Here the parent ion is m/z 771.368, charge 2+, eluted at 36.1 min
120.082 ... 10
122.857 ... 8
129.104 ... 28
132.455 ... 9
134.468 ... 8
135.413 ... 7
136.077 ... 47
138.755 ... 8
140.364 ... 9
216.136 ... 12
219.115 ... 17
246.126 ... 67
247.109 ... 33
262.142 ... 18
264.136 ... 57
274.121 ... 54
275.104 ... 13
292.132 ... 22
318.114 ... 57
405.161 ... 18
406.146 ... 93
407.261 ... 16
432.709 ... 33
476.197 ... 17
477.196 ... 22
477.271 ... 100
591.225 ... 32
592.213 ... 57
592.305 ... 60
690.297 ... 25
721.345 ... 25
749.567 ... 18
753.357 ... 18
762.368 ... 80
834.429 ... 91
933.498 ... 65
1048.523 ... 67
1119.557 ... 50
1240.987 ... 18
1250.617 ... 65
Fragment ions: 262.142: y2; 477.271: y4; 592.305: y5; 721.345: y6; 834.429: y7; 933.498: y8; 1048.523: y9; 1119.557: y10; 1250.617: y11; 292.132: b2; 129.104: y1-H2O; 274.121: b2-H2O; 275.104: b2-NH3; 405.161: b3-H2O; 406.146: b3-NH3; 476.197: b4-H2O; 591.225: b5-H2O; 592.213: b5-NH3; 690.297: b6-H2O; 264.136: a2; 762.368: prec-H2O++; 216.136: int(SK); 318.114: int(MAD); 136.077: immonium Y
Assignment: QYMADVLEDSKDK
Certainty: 99%
Close rivals: n/a
PTMs: none | Formula: C65H104N16O25S | Protein's organism: Homo sapiens | Measured neutral mass: 1540.721 Da

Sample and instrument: Species: Homo sapiens. Fragmented using HCD.